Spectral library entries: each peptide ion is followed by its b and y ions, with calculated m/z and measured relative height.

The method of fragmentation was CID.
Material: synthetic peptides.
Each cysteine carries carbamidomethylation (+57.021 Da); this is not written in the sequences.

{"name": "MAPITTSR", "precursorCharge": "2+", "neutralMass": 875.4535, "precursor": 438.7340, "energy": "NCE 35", "peaks": [[175.1190, 3, "y1"], [203.0849, 7, "b2"], [337.6952, 100, "y6(2+)"], [373.2138, 2, "y7(2+)"], [413.2217, 1, "b4"], [464.2463, 3, "y4"], [577.3304, 1, "y5"], [674.3832, 22, "y6"], [745.4203, 2, "y7"]]}

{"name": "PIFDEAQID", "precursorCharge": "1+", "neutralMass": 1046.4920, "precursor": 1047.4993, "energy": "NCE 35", "peaks": [[473.2395, 21, "b4"], [602.2820, 8, "b5"], [673.3192, 18, "b6"], [690.2941, 10, "y6"], [801.3777, 58, "b7"], [837.3625, 3, "y7"], [914.4618, 100, "b8"]]}

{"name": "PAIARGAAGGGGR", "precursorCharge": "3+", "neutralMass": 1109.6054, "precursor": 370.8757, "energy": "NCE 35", "peaks": [[169.0972, 12, "b2"], [255.1634, 2, "b5(2+)"], [282.1812, 2, "b3"], [289.1619, 1, "y3"], [319.1927, 3, "b7(2+)"], [346.1833, 3, "y4"], [353.2183, 4, "b4"], [354.7112, 10, "b8(2+)"], [379.7044, 2, "y9(2+)"], [403.2048, 6, "y5"], [415.2230, 31, "y10(2+)"], [440.2434, 2, "b11(2+)"], [471.7650, 87, "y11(2+)"], [474.2419, 3, "y6"], [507.2836, 100, "y12(2+)"], [602.3005, 1, "y8"], [637.3780, 1, "b7"]]}

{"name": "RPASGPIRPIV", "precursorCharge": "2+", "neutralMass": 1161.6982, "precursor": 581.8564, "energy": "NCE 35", "peaks": [[231.1703, 1, "y2"], [254.1611, 4, "b2"], [283.6559, 6, "b6(2+)"], [325.1983, 3, "b3"], [328.2231, 12, "y3"], [340.1979, 3, "b7(2+)"], [412.2303, 3, "b4"], [418.2485, 100, "b8(2+)"], [419.7609, 1, "y8(2+)"], [466.7749, 6, "b9(2+)"], [469.2518, 11, "b5"], [484.3242, 5, "y4"], [503.8058, 13, "y10(2+)"], [523.3169, 44, "b10(2+)"], [566.3045, 3, "b6"], [679.3886, 27, "b7"], [694.4610, 7, "y6"], [751.4825, 9, "y7"], [835.4897, 7, "b8"], [838.5145, 14, "y8"], [909.5516, 10, "y9"], [1006.6044, 67, "y10"]]}

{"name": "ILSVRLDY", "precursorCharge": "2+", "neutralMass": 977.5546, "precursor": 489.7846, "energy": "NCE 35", "peaks": [[182.0812, 13, "y1"], [227.1754, 30, "b2"], [297.1081, 2, "y2"], [314.2074, 3, "b3"], [376.7005, 2, "y6(2+)"], [399.2476, 8, "b7(2+)"], [410.1922, 2, "y3"], [433.2425, 3, "y7(2+)"], [566.2933, 5, "y4"], [569.3770, 2, "b5"], [665.3617, 5, "y5"], [682.4610, 2, "b6"], [752.3937, 100, "y6"], [797.4880, 17, "b7"], [865.4778, 5, "y7"]]}

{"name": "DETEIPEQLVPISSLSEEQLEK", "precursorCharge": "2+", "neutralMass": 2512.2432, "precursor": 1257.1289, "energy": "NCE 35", "peaks": [[475.1671, 3, "b4"], [517.2980, 1, "y4"], [588.2512, 5, "b5"], [646.3406, 2, "y5"], [786.4300, 1, "y14(2+)"], [862.4153, 4, "y7"], [942.4051, 3, "b8"], [963.5070, 31, "y17(2+)"], [975.4993, 2, "y8"], [1020.0490, 8, "y18(2+)"], [1055.4891, 9, "b9"], [1062.5314, 4, "y9"], [1135.0941, 1, "y20(2+)"], [1149.5634, 11, "y10"], [1154.5576, 38, "b10"], [1359.7002, 100, "y12"], [1364.6943, 4, "b12"], [1451.7264, 1, "b13"], [1458.7687, 13, "y13"], [1538.7584, 1, "b14"], [1571.8527, 4, "y14"], [1651.8425, 1, "b15"], [1699.9113, 1, "y15"], [1926.0066, 23, "y17"]]}

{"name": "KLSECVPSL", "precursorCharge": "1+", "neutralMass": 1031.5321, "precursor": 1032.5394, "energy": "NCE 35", "peaks": [[316.1867, 2, "y3"], [458.2609, 5, "b4"], [618.2916, 4, "b5"], [717.3600, 100, "b6"], [814.4128, 4, "b7"], [901.4448, 8, "b8"], [904.4445, 1, "y8"]]}

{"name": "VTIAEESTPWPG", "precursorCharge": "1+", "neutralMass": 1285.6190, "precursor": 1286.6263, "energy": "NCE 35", "peaks": [[385.2445, 3, "b4"], [456.2242, 15, "y4"], [557.2719, 9, "y5"], [643.3297, 13, "b6"], [730.3618, 4, "b7"], [831.4094, 37, "b8"], [902.3890, 8, "y8"], [928.4622, 4, "b9"], [973.4261, 5, "y9"], [1086.5103, 8, "y10"], [1114.5415, 100, "b10"], [1187.5579, 7, "y11"], [1211.5942, 4, "b11"]]}

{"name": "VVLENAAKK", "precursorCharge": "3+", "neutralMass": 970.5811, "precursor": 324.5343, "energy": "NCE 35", "peaks": [[199.1441, 49, "b2"], [266.1661, 2, "y5(2+)"], [312.2282, 5, "b3"], [330.6874, 5, "y6(2+)"], [346.2449, 3, "y3"], [387.2294, 100, "y7(2+)"], [436.7636, 68, "y8(2+)"], [531.3250, 5, "y5"]]}